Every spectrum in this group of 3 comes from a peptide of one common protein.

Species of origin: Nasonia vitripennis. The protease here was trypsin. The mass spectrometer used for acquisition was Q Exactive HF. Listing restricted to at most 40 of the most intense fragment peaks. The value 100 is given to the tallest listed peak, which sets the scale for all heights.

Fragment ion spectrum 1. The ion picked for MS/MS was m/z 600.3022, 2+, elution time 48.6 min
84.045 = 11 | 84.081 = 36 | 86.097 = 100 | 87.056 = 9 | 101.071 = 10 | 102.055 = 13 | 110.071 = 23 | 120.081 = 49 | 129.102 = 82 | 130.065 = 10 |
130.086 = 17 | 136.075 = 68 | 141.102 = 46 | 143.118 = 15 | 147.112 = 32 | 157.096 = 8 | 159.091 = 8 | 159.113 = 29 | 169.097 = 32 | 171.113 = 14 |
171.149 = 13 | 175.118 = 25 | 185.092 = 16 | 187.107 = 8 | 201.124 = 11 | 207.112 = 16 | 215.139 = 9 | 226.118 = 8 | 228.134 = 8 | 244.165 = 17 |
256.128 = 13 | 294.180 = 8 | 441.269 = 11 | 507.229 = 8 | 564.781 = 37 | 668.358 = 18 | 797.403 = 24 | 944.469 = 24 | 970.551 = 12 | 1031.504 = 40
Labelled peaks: 84.045 E-H2O immonium; 84.081 K-NH3 immonium; 102.055 E immonium; 120.081 F immonium; 129.102 y1-H2O; 130.086 y1-NH3; 141.102 a2; 147.112 y1; 169.097 b2; 228.134 a3; 256.128 b3; 294.180 y2; 564.781 y10++; 668.358 y6; 797.403 y7; 944.469 y8; 1031.504 y9
Best candidate: APSFETATTFK
Certainty: very strong

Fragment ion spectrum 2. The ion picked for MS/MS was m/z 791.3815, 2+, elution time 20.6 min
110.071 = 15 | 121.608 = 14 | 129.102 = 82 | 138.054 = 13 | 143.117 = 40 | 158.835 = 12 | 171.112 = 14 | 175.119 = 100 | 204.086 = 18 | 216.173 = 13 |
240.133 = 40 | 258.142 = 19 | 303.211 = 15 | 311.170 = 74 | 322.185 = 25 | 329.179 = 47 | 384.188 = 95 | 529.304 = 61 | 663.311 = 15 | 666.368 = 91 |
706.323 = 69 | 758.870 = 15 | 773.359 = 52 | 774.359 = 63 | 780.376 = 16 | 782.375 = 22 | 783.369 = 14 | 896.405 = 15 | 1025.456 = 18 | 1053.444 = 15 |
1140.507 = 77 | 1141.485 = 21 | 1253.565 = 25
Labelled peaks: 110.071 H immonium; 143.117 a2; 171.112 b2; 175.119 y1; 240.133 b3-H2O; 258.142 b3; 303.211 y2; 311.170 b4-H2O; 329.179 b4; 529.304 y4; 666.368 y5; 706.323 y12++; 782.375 prec-H2O++; 896.405 y7; 1025.456 y8; 1053.444 b10; 1253.565 y10
Best candidate: GISAIDEDDHPEKR
Certainty: very strong

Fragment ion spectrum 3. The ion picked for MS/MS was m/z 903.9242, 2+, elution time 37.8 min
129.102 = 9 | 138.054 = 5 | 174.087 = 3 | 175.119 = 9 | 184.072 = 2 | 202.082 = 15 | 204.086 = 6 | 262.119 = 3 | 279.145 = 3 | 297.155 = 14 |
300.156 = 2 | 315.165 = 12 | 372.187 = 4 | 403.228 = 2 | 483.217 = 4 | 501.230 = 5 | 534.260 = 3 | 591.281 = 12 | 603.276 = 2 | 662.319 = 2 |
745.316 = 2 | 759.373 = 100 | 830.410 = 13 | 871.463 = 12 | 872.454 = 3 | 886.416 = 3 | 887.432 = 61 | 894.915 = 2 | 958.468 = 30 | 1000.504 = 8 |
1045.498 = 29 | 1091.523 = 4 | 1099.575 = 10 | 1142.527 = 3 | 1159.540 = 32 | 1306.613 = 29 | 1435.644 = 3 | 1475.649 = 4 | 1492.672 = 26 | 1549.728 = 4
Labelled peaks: 174.087 a2; 175.119 y1; 184.072 b2-H2O; 202.082 b2; 262.119 internal FN; 297.155 b3-H2O; 300.156 internal IGE; 315.165 b3; 372.187 b4; 483.217 b5-H2O; 501.230 b5; 534.260 y6; 591.281 y7; 662.319 y8; 745.316 b7-NH3; 759.373 y9; 830.410 y10; 887.432 y11; 894.915 prec-H2O++; 958.468 y12; 1045.498 y13; 1159.540 y14; 1306.613 y15; 1435.644 y16; 1475.649 y17-NH3; 1492.672 y17
Best candidate: NSIGEFNSAGAPAGGGSSAR
Certainty: very strong

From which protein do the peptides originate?
Uncharacterized protein (A0A7M7G6K7).

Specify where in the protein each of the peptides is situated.
NSIGEFNSAGAPAGGGSSAR (121-140), GISAIDEDDHPEKR (210-223), APSFETATTFK (263-273).

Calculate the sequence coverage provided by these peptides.
Sequence coverage: 45/523 residues, 9%.